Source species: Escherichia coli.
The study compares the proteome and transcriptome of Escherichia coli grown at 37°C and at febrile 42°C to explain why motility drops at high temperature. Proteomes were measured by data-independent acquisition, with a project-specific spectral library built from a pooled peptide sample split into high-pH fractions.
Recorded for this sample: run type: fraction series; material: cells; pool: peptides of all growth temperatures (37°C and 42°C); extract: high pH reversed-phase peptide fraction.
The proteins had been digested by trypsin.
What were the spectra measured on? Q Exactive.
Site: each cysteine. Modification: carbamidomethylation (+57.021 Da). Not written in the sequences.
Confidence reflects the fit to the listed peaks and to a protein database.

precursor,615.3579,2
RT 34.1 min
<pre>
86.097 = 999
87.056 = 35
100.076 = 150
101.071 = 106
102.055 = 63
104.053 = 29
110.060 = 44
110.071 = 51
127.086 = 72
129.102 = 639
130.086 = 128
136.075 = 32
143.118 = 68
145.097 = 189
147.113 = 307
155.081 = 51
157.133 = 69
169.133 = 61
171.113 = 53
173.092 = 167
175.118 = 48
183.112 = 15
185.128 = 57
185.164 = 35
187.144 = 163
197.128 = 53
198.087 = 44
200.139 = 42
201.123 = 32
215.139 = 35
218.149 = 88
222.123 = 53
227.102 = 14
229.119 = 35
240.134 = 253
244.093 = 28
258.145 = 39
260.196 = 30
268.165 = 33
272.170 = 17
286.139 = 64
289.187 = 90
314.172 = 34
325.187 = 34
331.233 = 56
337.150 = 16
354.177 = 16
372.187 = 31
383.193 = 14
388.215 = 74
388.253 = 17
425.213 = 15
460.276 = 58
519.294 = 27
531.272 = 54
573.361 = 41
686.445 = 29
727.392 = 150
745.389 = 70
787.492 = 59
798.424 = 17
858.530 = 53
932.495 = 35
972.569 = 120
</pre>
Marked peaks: 86.097 -> Imm-L/I, 87.056 -> Imm-N, 102.055 -> a1, 129.102 -> y1-H2O, 130.086 -> y1-NH3, 145.097 -> int(AT-CO), 147.113 -> y1, 155.081 -> int(AT-H2O), 173.092 -> int(AT), 187.144 -> int(TL-CO), 197.128 -> int(TL-H2O), 215.139 -> int(TL), 240.134 -> b2-H2O, 258.145 -> b2, 260.196 -> y2, 331.233 -> y3, 354.177 -> b3-H2O, 372.187 -> b3, 425.213 -> b4-H2O, 460.276 -> y4, 573.361 -> y5, 686.445 -> y6, 787.492 -> y7, 858.530 -> y8, 972.569 -> y9
Best hit: EKNATLIEAIK
Confidence: confident, 99%
Close rivals: none
Mods: none
Formula: C54H96N14O18
Monoisotopic mass: 1228.7027 Da
Share of listed intensity explained: 65%
Bonds covered: 9 of 10
Protein match: Uncharacterized protein YtfJ (ytfJ, P39187)
Species: Escherichia coli
Order not fixed by the main ion series: E1-K2
Probable second peptide in the scan: LAESEASNDQAPVQMPR/3 at m/z 614.96, with 175.118 -> y1, 185.128 -> b2, 272.170 -> y2, 314.172 -> b3, 531.272 -> y4, 727.392 -> y6, 798.424 -> y7